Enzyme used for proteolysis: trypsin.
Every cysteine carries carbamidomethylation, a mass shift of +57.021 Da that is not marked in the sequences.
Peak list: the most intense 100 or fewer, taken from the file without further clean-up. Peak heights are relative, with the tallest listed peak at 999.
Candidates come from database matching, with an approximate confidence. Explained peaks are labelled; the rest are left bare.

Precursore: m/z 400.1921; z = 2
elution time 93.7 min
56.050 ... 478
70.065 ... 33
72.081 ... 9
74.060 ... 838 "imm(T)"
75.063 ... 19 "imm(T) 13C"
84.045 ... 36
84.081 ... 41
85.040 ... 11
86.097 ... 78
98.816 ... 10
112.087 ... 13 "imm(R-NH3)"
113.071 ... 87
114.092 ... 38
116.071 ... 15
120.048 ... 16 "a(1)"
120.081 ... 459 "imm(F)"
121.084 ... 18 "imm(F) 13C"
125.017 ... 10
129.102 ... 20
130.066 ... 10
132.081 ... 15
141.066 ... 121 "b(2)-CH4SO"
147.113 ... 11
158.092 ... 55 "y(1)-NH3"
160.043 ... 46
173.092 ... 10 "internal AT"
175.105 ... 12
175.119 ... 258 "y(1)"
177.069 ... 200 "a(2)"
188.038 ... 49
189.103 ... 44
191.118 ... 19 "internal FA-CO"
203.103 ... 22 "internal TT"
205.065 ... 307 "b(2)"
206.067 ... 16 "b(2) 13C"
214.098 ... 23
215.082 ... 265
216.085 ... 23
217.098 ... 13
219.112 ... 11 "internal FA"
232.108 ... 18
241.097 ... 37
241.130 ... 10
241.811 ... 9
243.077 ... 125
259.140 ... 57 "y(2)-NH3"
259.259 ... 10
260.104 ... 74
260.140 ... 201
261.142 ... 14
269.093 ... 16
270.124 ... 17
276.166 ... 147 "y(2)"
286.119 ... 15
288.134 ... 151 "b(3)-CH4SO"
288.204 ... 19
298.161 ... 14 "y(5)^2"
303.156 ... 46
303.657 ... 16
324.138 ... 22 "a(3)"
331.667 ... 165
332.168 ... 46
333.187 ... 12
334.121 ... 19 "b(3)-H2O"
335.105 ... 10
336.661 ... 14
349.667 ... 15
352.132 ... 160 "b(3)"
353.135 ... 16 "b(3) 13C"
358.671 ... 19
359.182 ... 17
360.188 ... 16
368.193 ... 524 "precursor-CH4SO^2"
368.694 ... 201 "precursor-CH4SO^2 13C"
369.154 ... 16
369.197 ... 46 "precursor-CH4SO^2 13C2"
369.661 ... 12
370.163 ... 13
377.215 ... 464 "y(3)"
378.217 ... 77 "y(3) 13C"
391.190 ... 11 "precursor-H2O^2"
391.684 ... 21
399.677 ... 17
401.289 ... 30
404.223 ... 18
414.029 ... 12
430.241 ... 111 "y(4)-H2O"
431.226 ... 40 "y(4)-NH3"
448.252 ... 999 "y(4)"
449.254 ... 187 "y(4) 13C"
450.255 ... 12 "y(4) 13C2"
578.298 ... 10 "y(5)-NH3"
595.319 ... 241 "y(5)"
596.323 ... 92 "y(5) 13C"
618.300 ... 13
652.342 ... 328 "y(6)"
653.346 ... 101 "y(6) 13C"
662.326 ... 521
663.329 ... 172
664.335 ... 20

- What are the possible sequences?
  M(+15.99)GFATTR
Reliability: confident

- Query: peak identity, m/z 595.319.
  For m/z 595.319, the assignment is y(5): the last 5 residues (FATTR), charge 1+.

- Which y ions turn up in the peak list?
  y1, y2, y3, y4, y5 and y6.